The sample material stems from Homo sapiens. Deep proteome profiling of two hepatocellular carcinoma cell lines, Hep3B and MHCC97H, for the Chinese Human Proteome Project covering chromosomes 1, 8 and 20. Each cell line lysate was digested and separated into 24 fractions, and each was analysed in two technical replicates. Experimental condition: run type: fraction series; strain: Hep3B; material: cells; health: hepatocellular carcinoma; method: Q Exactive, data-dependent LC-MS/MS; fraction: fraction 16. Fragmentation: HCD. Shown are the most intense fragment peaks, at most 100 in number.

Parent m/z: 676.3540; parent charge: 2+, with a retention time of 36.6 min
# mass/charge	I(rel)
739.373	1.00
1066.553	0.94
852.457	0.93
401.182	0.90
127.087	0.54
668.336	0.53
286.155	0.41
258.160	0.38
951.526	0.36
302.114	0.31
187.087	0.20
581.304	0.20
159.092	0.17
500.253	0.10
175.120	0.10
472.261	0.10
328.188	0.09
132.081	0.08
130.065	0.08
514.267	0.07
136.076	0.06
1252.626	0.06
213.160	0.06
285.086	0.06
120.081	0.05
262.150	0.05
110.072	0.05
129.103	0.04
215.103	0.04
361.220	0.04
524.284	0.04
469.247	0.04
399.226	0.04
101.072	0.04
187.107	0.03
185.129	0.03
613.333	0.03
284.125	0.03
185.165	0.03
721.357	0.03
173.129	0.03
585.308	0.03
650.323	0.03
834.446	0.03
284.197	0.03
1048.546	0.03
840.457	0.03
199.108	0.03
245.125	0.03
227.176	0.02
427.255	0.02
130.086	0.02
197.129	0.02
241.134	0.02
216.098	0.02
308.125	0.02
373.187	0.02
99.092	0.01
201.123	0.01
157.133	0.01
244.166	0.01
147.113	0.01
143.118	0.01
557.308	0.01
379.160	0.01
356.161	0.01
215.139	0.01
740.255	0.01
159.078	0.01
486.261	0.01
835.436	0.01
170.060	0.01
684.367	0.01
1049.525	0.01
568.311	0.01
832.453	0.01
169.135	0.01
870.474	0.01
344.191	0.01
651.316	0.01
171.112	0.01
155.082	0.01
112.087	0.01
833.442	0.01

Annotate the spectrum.
175.120 = y_1+ +R | 262.150 = y_2+ +S | 361.220 = y_3+ +V | 524.284 = y_4+ +Y | 581.304 = y_5+ +G | 668.336 = y_6+ +S | 739.373 = y_7+ +A | 852.457 = y_8+ +L | 951.526 = y_9+ +V | 1066.553 = y_10+ +D | 1252.626 = y_11+ +W | 286.155 = b_2+ +VW | 401.182 = b_3+ +D | 500.253 = b_4+ +V | 613.333 = b_5+ +L | 684.367 = b_6+ +A | 245.125 = y_2-NH3+ | 344.191 = y_3-NH3+ | 650.323 = y_6-H2O+ | 651.316 = y_6-NH3+ | 721.357 = y_7-H2O+ | 834.446 = y_8-H2O+ | 835.436 = y_8-NH3+ | 1048.546 = y_10-H2O+ | 1049.525 = y_10-NH3+ | 258.160 = a_2+ | 373.187 = a_3+ | 157.133 = int. LA-CO | 159.078 = int. AS | 185.129 = int. LA | 185.165 = int. VL-CO | 187.107 = int. VS | 213.160 = int. VL | 215.103 = int. DV | 216.098 = int. ASG | 284.197 = int. VLA | 302.114 = int. WD | 308.125 = int. SGY | 328.188 = int. DVL | 379.160 = int. ASGY | 399.226 = int. DVLA | 514.267 = int. WDVL | 112.087 = imm. R-NH3 | 136.076 = imm. Y | 159.092 = imm. W

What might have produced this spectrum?
VWDVLASGYVSR (firm)

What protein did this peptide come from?
Epiplakin (EPPK1, P58107), residues 2536 to 2547.